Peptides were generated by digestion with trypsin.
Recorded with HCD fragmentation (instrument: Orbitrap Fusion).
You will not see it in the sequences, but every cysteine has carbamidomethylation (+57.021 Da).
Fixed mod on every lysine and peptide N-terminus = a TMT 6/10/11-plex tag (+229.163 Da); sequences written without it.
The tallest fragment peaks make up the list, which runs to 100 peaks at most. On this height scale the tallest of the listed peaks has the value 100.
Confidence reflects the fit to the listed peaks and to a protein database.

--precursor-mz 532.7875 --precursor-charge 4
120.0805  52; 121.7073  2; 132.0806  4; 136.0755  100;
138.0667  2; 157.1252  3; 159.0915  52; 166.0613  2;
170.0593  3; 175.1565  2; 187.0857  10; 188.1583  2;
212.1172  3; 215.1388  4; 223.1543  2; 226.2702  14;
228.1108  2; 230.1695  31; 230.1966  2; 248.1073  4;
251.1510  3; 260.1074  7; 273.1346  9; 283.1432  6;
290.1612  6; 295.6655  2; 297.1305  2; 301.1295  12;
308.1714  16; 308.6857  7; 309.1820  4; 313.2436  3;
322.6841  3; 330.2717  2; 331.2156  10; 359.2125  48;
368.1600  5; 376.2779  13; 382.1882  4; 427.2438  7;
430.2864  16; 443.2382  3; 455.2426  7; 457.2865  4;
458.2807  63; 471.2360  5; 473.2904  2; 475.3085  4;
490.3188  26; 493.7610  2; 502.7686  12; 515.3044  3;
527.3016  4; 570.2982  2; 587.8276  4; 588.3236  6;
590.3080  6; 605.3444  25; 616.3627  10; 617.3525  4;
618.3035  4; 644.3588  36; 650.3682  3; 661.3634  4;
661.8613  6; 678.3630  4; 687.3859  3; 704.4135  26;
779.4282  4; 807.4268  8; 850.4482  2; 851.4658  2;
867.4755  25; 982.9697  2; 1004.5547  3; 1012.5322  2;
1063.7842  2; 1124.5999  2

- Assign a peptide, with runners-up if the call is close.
  EVWYFGLHYVDNK
Confidence: near certain, 99%

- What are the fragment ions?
  imm F at 120.0805, imm Y at 136.0755, imm W at 159.0915, int LH-CO at 223.1543, tag ion at 230.1695, int LH at 251.1510, int HY-CO at 273.1346, int HY at 301.1295, int GLH at 308.1714, a1 at 331.2156, b1 at 359.2125, int YFG at 368.1600, y1 at 376.2779, a2 at 430.2864, y12++++ at 443.2382, int FGLH at 455.2426, b2 at 458.2807, int GLHY at 471.2360, y2-NH3 at 473.2904, y2 at 490.3188, y6-H2O++ at 493.7610, y6++ at 502.7686, y8++ at 587.8276, y3-NH3 at 588.3236, y3 at 605.3444, a3 at 616.3627, b3 at 644.3588, y9++ at 661.3634, y9++ isotope at 661.8613, y4-NH3 at 687.3859, y4 at 704.4135, a4 at 779.4282, b4 at 807.4268, y5-NH3 at 850.4482, y5 at 867.4755, b7 at 1124.5999